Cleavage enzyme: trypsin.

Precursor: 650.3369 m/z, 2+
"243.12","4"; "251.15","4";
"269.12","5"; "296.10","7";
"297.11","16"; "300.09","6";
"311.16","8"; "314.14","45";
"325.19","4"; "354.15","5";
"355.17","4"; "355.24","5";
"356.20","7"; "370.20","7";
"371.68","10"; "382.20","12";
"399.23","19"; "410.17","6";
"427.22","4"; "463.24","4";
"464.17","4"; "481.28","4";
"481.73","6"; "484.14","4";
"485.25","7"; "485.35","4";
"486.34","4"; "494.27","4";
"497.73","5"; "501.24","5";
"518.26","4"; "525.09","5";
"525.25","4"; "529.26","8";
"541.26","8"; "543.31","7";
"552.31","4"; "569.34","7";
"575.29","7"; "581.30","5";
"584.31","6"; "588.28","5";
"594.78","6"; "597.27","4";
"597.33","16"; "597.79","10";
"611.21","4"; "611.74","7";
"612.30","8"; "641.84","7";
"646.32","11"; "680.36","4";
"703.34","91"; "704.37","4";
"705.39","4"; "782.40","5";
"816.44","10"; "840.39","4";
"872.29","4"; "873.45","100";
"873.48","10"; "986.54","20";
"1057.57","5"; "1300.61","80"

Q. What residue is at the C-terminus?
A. Arginine, i.e. R.

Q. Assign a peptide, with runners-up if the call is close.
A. GGQAIGIGAGQQSR
Reliability: 0.99

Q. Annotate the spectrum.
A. y9 = 873.45, y7 = 703.34, b4 = 314.14, y10 = 986.54, a5 = 399.23, b4-NH3 = 297.11, b7 = 597.33, y6 = 646.32, y8 = 816.44, y5 = 575.29, a7 = 569.34, y10-NH3 2+ = 485.25, precursor-NH3 2+ = 641.84, y12-H2O 2+ = 584.31, y11 = 1057.57, y4-NH3 = 501.24, b10 = 782.40, b5 = 427.22, y4 = 518.26

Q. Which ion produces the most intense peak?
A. At m/z 873.45: y9, corresponding to the last 9 residues (GIGAGQQSR), charge 1+.